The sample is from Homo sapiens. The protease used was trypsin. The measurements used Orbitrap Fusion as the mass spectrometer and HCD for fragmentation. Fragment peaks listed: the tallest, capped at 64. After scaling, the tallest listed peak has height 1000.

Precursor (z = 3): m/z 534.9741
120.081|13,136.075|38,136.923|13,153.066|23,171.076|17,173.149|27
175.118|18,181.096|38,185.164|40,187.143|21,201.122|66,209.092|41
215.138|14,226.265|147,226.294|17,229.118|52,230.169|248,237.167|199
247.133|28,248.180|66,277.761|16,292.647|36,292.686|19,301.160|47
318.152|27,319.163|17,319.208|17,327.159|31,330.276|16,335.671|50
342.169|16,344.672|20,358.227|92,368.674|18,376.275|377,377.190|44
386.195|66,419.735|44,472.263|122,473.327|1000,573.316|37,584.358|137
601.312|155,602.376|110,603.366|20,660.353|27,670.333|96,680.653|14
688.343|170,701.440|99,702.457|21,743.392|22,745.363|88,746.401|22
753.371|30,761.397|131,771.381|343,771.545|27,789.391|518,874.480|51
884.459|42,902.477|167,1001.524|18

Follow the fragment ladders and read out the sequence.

Precursor: m/z 534.9741; charge: 3+; neutral mass: 1601.900 Da.

In the y series, reading runs from the C-terminus and begins at water plus a proton (19.018):
y1 376.275: +357.257 = K(+229.16)
y2 473.327: +97.052 = P
y3 602.376: +129.049 = E
y4 701.440: +99.064 = V
The last y ion falls 901.47 short of MH+, which corresponds to a gap that this step does not resolve

b ladder from the N-terminus, baseline proton = 1.007:
b1 358.227: +357.220 = Q with the terminal +229.16
b3 601.312: +243.085 = a gap that could be D + Q, or E + N, or G + W
b4 688.343: +87.031 = S
b5 789.391: +101.048 = T
b6 902.477: +113.086 = L/I

Putting the steps together: [TMT6plex]-Q[243.085]STLVEPK[TMT6plex]. This is not a full sequence. Leu and Ile weigh the same, so both are written L.

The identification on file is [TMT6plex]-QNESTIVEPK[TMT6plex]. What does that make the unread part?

243.085 = NE (calculated 243.086)
The whole peptide comes to 1601.903 Da, against 1601.900 measured.

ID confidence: firm, 99%
Ion assignments: y1 (376.275), y2 (473.327), y2++ (237.167), y3 (602.376), y4 (701.440), b1 (358.227), b3 (601.312), b4 (688.343), b5 (789.391), b6 (902.477), y3-H2O (584.358), y3-H2O++ (292.686), b4-H2O (670.333), b5-H2O (771.381), b6-H2O (884.459), a3 (573.316), a4 (660.353), a5 (761.397), a6 (874.480), TI-CO internal (187.143), VE-CO internal (201.122), TI internal (215.138), VE internal (229.118), intact tag (230.169)